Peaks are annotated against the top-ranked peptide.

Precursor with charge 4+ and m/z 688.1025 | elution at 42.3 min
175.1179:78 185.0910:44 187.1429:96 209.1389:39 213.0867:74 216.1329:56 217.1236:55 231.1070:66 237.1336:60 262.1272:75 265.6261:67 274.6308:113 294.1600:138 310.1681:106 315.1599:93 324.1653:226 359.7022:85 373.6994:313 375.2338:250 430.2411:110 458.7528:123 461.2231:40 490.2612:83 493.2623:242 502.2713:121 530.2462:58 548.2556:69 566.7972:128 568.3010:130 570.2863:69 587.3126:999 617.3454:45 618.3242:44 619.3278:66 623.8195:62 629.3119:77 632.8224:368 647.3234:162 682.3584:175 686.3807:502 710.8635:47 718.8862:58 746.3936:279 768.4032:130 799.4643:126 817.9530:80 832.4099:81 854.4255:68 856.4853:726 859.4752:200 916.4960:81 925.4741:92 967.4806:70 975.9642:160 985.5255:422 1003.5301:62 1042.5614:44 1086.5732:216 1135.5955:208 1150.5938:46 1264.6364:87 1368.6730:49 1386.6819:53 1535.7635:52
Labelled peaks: 175.1179 is y1 | 185.0910 is PD-CO internal | 209.1389 is a2 | 213.0867 is PD internal | 237.1336 is b2 | 265.6261 is b5-H2O^2 | 274.6308 is b5^2 | 294.1600 is y5^2 | 315.1599 is b6-H2O^2 | 324.1653 is b3 | 373.6994 is b7^2 | 375.2338 is y3 | 430.2411 is b8^2 | 458.7528 is b9^2 | 461.2231 is b4 | 490.2612 is y4 | 493.2623 is y9^2 | 502.2713 is b10^2 | 530.2462 is b5-H2O | 548.2556 is b5 | 566.7972 is b11-H2O^2 | 570.2863 is y5-NH3 | 587.3126 is y5 | 619.3278 is a6 | 623.8195 is b12-H2O^2 | 629.3119 is b6-H2O | 632.8224 is b12^2 | 647.3234 is b6 | 682.3584 is b13^2 | 686.3807 is y6 | 710.8635 is b14^2 | 746.3936 is b7 | 799.4643 is y7 | 832.4099 is b16^2 | 856.4853 is y8 | 859.4752 is b8 | 916.4960 is b9 | 975.9642 is b19^2 | 985.5255 is y9 | 1003.5301 is b10 | 1086.5732 is y10 | 1150.5938 is b11 | 1264.6364 is b12 | 1368.6730 is y13-H2O | 1386.6819 is y13 | 1535.7635 is b15
What it could be:
#1 HVSHSVVLGSFNVGDQTEGIVPDLSR (confidence 99%)
Modified residues: none
Monoisotopic mass: 2748.3831 Da
Matched intensity: 84%
Bond coverage: 23 of 25
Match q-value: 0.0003
Precursor neutral mass: 2748.381 Da

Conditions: The origin of the sample is Arabidopsis thaliana. Proteolysis was carried out with trypsin.